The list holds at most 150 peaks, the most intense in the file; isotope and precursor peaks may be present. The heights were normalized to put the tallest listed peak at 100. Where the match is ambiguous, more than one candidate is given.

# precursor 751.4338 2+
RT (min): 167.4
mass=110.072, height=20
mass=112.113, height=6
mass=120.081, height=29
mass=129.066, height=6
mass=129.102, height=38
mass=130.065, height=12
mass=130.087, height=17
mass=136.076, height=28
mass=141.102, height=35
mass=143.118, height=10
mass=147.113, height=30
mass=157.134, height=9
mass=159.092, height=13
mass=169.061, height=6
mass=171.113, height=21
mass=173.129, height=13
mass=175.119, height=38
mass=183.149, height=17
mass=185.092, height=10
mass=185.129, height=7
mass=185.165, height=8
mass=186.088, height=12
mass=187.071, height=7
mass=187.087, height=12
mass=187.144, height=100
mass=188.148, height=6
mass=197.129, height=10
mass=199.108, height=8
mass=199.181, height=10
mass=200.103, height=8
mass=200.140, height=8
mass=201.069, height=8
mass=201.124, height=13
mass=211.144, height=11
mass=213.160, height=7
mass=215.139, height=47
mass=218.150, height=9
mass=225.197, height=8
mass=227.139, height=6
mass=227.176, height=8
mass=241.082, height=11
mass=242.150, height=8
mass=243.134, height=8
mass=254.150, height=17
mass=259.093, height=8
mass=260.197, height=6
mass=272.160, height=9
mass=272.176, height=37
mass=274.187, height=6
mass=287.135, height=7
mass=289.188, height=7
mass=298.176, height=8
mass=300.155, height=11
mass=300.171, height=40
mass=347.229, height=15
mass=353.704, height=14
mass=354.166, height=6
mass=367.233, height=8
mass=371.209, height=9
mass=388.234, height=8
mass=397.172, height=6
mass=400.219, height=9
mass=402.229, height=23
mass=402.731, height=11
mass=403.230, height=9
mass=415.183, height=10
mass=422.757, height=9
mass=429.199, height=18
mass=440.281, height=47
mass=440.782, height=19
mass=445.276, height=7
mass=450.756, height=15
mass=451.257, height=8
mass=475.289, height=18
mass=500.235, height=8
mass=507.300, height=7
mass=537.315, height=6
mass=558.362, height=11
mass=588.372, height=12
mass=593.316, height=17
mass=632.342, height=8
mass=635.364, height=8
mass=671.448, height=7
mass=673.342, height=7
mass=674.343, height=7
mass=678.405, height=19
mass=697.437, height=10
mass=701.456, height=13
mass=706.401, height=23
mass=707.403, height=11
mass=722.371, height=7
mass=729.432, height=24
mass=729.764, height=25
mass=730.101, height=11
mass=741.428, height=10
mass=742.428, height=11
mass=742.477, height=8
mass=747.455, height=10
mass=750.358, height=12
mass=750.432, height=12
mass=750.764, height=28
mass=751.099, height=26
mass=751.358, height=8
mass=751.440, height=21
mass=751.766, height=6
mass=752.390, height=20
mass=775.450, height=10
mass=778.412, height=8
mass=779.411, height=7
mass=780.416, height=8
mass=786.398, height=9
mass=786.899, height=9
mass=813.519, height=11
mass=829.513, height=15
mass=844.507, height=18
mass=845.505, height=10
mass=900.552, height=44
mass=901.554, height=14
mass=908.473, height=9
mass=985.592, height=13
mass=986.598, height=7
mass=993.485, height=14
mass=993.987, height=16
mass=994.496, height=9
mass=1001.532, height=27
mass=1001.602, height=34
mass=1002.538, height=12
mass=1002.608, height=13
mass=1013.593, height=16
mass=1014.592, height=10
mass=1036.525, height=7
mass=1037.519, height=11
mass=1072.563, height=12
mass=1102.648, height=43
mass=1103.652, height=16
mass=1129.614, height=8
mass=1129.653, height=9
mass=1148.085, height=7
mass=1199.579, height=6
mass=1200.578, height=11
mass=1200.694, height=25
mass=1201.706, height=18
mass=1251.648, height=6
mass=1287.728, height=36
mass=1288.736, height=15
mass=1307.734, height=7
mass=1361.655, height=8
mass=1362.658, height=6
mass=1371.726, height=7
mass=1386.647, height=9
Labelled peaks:
| m/z | ion |
|---|---|
| 147.113 | y1 +K |
| 260.197 | y2 +I |
| 347.229 | y3 +S |
| 475.289 | y4 +Q |
| 588.372 | y5 +I |
| 701.456 | y6 +L |
| 829.513 | y7 +Q |
| 900.552 | y8 +A |
| 1001.602 | y9 +T |
| 1102.648 | y10 +T |
| 1287.728 | y12 +GQ |
| 215.139 | b2 +TL |
| 272.160 | b3 +G |
| 400.219 | b4 +Q |
| 129.102 | y1-H2O |
| 130.087 | y1-NH3 |
| 635.364 | y12-H2O^2 |
| 197.129 | b2-H2O |
| 254.150 | b3-H2O |
| 187.144 | a2 |
| 742.428 | p-H2O^2 |
| 287.135 | int. GQT |
| 188.148 | a2 isotope |
| 901.554 | y8 isotope |
| 1002.608 | y9 isotope |
| 1103.652 | y10 isotope |
| 1288.736 | y12 isotope |
First choice: TLGQTTAQLIQSIK
How sure: 0.99
Theoretical neutral mass: 1500.8512 Da; Intensity explained: 28%; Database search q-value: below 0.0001; Source protein: Rhea, isoform B (rhea, Q9VSL8); Location: 846-859; Organism: Drosophila melanogaster; Measured neutral mass: 1500.853 Da

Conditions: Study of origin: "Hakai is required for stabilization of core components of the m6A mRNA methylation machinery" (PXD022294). Sample: Drosophila melanogaster. Recorded for this sample: strain: S2R+; material: cells; genotype: control knockdown (lacZ dsRNA). Protein cleavage by trypsin. These are HCD spectra acquired on Q Exactive Plus.